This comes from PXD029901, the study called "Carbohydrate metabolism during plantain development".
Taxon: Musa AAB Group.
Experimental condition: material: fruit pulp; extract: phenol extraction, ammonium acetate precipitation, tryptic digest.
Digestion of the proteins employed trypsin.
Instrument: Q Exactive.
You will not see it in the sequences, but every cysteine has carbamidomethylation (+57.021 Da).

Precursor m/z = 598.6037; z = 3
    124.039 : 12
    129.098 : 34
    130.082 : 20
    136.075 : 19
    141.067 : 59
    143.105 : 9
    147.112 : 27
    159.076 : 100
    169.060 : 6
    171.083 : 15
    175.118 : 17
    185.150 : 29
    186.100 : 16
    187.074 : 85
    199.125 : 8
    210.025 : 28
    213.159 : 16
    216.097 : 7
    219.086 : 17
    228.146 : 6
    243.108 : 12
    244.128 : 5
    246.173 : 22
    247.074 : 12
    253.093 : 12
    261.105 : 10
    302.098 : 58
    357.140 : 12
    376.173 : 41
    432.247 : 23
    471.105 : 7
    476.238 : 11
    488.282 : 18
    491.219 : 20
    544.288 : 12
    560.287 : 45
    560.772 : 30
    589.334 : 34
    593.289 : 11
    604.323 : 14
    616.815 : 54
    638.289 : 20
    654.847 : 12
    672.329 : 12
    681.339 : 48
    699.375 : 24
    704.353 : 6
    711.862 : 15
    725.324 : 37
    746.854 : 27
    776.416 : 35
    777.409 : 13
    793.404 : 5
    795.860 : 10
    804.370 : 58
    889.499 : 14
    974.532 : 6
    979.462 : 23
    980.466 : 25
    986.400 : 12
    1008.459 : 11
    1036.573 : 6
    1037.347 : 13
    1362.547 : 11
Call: GEDMELGRDSDTGGQVK
Probability correct: 99%
PTMs: none
Explained intensity: 40%
Cleavages seen: 8 of 16
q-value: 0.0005
Identified fragments:
147.112,y1
159.076,a2
169.060,b2-H2O
187.074,b2
216.097,int(TGG)
243.108,int(GGQ)
302.098,b3
488.282,y5
589.334,y6
616.815,y12²⁺
672.329,y13-H2O²⁺
681.339,y13²⁺
704.353,y7
746.854,y14²⁺
795.860,y15-NH3²⁺
804.370,y15²⁺
986.400,b9-NH3